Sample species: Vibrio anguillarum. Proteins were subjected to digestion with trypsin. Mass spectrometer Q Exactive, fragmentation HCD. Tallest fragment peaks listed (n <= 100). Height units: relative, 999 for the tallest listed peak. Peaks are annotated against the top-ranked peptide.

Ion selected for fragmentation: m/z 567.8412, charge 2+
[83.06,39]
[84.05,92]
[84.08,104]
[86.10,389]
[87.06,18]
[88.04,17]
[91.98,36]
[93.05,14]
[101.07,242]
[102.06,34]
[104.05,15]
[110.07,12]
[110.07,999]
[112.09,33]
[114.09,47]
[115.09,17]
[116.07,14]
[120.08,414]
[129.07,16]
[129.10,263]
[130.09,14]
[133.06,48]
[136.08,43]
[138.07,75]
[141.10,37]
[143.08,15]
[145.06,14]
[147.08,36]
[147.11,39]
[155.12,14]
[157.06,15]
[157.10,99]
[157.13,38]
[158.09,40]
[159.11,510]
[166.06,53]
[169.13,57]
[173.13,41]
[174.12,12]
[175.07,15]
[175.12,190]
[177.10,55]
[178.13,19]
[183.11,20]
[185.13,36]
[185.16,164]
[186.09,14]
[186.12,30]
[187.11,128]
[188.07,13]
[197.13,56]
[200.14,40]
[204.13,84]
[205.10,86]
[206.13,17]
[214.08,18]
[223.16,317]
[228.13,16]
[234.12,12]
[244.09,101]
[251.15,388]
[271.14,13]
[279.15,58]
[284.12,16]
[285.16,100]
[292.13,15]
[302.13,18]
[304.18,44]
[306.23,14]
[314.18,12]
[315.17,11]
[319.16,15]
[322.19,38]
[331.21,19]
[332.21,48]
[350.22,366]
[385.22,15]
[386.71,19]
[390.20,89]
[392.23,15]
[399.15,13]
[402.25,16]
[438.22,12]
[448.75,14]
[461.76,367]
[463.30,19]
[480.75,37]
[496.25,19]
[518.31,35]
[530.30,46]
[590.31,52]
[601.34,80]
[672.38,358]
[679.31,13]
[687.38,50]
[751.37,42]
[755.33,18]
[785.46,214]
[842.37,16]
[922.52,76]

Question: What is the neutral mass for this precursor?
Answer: Mass (neutral) 1133.668 Da, computed as (m/z − 1.00728) × 2.

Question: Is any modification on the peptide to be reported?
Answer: No modifications to list.

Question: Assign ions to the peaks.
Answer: 84.05 = Imm-Q-NH3 | 86.10 = Imm-L/I | 101.07 = Imm-Q | 110.07 = Imm-H | 112.09 = Imm-R-NH3 | 115.09 = internal AA-CO | 129.07 = internal AG | 129.10 = internal GV-CO | 143.08 = internal AA | 157.10 = internal GV | 157.13 = internal LA-CO | 158.09 = y1-NH3 | 175.12 = y1 | 185.13 = internal LA | 185.16 = a2 | 223.16 = internal IH-CO | 228.13 = internal AGV | 251.15 = internal IH | 271.14 = internal AAQ | 314.18 = y3-NH3 | 322.19 = internal HLA | 331.21 = y3 | 332.21 = b3-H2O | 350.22 = b3 | 385.22 = y4-NH3 | 402.25 = y4 | 461.76 = y9^2+ | 463.30 = b4 | 518.31 = y10^2+ | 530.30 = y5 | 601.34 = y6 | 672.38 = y7 | 785.46 = y8 | 922.52 = y9

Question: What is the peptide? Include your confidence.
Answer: VIHLAAQAGVR - near certain, 99%

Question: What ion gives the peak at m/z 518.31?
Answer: m/z 518.31 is y10^2+: the last 10 residues (IHLAAQAGVR), charge 2+.

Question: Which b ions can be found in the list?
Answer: b3 and b4.

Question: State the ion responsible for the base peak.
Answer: Ion: Imm-H. m/z: 110.07. Corresponds to the immonium ion of histidine.

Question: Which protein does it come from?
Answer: NAD-dependent epimerase (EAY07_07390, A0AAW4AQW9), residues 79 to 89 (shared; other genes: 1).